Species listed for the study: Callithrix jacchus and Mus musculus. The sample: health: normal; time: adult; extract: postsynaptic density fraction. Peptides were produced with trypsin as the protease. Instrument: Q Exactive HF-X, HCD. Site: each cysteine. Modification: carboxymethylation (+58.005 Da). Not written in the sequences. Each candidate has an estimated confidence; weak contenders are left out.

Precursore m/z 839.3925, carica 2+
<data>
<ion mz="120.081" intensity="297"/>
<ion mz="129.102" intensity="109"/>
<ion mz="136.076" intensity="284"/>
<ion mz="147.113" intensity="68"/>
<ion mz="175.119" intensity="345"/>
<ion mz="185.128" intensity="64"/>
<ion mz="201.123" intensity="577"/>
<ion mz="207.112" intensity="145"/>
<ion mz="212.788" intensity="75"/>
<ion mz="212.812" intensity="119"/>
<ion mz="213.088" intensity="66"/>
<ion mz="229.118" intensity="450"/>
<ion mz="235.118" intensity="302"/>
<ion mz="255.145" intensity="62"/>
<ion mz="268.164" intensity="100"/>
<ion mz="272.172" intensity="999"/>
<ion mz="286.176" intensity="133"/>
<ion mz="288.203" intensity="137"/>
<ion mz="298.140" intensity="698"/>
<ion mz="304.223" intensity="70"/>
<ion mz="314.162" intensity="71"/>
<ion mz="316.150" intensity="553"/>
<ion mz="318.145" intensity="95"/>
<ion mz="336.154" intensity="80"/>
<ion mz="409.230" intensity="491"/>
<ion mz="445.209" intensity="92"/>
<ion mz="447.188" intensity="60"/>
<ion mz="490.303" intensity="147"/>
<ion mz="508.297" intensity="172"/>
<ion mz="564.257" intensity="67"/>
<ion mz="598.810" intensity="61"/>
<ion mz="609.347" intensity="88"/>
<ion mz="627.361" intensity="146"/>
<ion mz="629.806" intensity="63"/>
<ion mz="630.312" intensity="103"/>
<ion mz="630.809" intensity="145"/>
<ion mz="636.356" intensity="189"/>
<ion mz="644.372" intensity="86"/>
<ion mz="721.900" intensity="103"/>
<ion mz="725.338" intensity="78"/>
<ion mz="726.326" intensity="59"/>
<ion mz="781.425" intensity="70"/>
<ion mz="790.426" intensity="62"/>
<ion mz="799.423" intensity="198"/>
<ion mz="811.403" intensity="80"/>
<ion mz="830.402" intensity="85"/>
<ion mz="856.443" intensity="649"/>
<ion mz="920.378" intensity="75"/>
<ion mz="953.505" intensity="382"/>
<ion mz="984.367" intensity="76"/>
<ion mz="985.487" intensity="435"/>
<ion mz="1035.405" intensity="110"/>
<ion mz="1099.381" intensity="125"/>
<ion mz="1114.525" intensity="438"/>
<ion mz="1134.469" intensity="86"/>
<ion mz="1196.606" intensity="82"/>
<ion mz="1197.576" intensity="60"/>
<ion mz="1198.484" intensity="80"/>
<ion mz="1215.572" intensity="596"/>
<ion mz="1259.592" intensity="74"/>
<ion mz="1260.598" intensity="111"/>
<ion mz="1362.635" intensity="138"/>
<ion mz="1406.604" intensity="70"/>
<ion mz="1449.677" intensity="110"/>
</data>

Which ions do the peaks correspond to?
175.119 = y1, 272.172 = y2, 409.230 = y3, 508.297 = y4, 636.356 = y5, 799.423 = y6, 856.443 = y7, 985.487 = y8, 1114.525 = y9, 1215.572 = y10, 1362.635 = y11, 1449.677 = y12, 725.338 = y12++, 229.118 = b2, 316.150 = b3, 1406.604 = b12, 255.145 = y2-NH3, 1197.576 = y10-H2O, 298.140 = b3-H2O, 445.209 = b4-H2O, 201.123 = a2, 235.118 = HP internal, 318.145 = SFT-H2O internal, 336.154 = SFT internal, 120.081 = Imm-F, 136.076 = Imm-Y

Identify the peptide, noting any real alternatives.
{"DLSFTEEGYQVHPR": 0.90}

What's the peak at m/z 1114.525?
The peak at m/z 1114.525 is assigned to y9, which represents the last 9 residues (EEGYQVHPR), charge 1+.

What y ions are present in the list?
y1, y2, y3, y4, y5, y6, y7, y8, y9, y10, y11 and y12.

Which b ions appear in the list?
b2, b3 and b12.

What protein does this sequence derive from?
Glutamate receptor ionotropic, NMDA 2A (Grin2a, P35436, Mus musculus), residues 347 to 360; it is shared, with other genes numbering 1.